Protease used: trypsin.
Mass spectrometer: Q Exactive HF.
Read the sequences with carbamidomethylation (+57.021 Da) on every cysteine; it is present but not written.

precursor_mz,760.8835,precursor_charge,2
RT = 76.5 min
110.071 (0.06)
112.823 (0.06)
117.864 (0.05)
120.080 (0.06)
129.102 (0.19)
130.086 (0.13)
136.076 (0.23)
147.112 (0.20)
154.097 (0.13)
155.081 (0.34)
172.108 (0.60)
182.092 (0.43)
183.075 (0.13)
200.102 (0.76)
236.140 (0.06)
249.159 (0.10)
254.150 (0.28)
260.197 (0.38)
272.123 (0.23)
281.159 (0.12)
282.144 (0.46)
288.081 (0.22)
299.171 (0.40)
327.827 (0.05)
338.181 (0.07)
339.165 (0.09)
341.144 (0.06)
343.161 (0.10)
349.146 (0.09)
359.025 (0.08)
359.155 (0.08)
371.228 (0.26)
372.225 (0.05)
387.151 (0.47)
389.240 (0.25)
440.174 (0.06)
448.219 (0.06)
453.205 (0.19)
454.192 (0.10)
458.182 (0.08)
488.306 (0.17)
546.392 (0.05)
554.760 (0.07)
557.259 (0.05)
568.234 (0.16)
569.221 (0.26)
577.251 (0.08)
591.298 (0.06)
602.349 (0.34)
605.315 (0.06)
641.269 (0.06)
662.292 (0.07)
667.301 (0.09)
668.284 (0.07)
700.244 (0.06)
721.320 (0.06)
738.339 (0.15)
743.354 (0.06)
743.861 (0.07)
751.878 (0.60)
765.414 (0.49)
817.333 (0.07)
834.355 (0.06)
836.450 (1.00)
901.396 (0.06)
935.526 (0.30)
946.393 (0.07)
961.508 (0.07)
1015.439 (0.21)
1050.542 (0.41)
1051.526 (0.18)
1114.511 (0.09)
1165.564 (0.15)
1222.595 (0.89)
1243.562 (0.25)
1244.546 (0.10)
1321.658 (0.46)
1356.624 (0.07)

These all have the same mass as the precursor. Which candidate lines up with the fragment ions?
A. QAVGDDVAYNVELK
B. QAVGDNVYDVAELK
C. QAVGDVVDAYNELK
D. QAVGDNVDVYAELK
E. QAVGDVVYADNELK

A
Series b and y, matched ions: 14 for A, 9 for B, 9 for C, 9 for D and 9 for E.

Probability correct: 99%
Assignments: [(147.112, "y1+"), (260.197, "y2+"), (389.240, "y3+"), (488.306, "y4+"), (602.349, "y5+"), (765.414, "y6+"), (836.450, "y7+"), (935.526, "y8+"), (1050.542, "y9+"), (1165.564, "y10+"), (1222.595, "y11+"), (1321.658, "y12+"), (200.102, "b2+"), (299.171, "b3+"), (129.102, "y1-H2O+"), (130.086, "y1-NH3+"), (371.228, "y3-H2O+"), (182.092, "b2-H2O+"), (183.075, "b2-NH3+"), (281.159, "b3-H2O+"), (282.144, "b3-NH3+"), (338.181, "b4-H2O+"), (339.165, "b4-NH3+"), (453.205, "b5-H2O+"), (454.192, "b5-NH3+"), (568.234, "b6-H2O+"), (569.221, "b6-NH3+"), (667.301, "b7-H2O+"), (668.284, "b7-NH3+"), (738.339, "b8-H2O+"), (901.396, "b9-H2O+"), (1015.439, "b10-H2O+"), (1114.511, "b11-H2O+"), (1243.562, "b12-H2O+"), (1244.546, "b12-NH3+"), (1356.624, "b13-H2O+"), (172.108, "a2+"), (751.878, "p-H2O++"), (272.123, "internal-VGD"), (288.081, "internal-GDD"), (343.161, "internal-NVE"), (387.151, "internal-VGDD"), (448.219, "internal-VAYN"), (136.076, "imm. Y")]